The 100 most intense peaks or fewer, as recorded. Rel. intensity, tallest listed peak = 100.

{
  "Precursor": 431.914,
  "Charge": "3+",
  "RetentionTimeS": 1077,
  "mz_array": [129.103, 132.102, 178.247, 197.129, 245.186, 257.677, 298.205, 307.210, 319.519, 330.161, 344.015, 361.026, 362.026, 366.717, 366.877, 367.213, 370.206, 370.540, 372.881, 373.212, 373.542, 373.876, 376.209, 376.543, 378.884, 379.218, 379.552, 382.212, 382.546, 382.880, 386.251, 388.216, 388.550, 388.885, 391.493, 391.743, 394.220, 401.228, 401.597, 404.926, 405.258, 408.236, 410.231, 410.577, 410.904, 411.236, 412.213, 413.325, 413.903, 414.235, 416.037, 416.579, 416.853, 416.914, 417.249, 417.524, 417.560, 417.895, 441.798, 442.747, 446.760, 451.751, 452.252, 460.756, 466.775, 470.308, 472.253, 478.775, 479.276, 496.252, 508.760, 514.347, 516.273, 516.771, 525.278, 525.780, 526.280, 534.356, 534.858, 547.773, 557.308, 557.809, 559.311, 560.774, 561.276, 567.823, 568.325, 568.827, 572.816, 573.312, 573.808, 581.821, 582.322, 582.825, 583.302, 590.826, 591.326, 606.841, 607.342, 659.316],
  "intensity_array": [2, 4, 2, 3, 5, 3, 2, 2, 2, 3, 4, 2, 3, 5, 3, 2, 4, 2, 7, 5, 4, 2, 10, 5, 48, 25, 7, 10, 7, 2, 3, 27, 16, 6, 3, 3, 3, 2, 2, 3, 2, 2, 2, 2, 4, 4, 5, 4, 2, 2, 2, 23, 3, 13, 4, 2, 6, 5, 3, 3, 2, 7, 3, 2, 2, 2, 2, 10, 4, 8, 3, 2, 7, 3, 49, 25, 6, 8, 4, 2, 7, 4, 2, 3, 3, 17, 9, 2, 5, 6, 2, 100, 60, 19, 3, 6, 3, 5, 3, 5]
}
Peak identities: 132.102 y1; 245.186 y2; 366.717 b5^2+; 410.231 b6^2+; 460.756 b7^2+; 525.278 b8^2+; 581.821 b9^2+; 401.228 b6-H2O^2+; 451.751 b7-H2O^2+; 516.273 b8-H2O^2+; 572.816 b9-H2O^2+; 573.312 b9-NH3^2+; 452.252 b7-H2O^2+ 13C; 516.771 b8-H2O^2+ 13C; 525.780 b8^2+ 13C; 526.280 b8^2+ 13C2; 582.322 b9^2+ 13C; 582.825 b9^2+ 13C2
Leading candidate: RRYQKSTELL, 98%
Formula: C56H96N18O17
Calculated monoisotopic mass: 1292.7201 Da
Backbone bonds with an ion: 5 of 9
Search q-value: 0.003
Precursor neutral mass: 1292.720 Da
Order not fixed by the main ion series: R1-K5

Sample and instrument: In terms of species, the sample is from Homo sapiens. HLA class I immunoaffinity purification with pan-HLA antibody W6/32 from CD34-enriched progenitor cells; peptides separated on 25 cm PepMap nano-LC column, 90 min gradient, Orbitrap Fusion Lumos, data-dependent top-speed CID, m/z 400–650. Sample conditions: material: CD34-enriched hematopoietic progenitor cells from mobilized blood; clinical group: benign (no hematological malignancy); extract: HLA class I peptides (W6/32 immunoaffinity); method: nano-LC-MS/MS, Orbitrap Fusion Lumos, CID, positive. Which protease was used? None; the peptides were measured undigested. Fragment ions were generated by CID.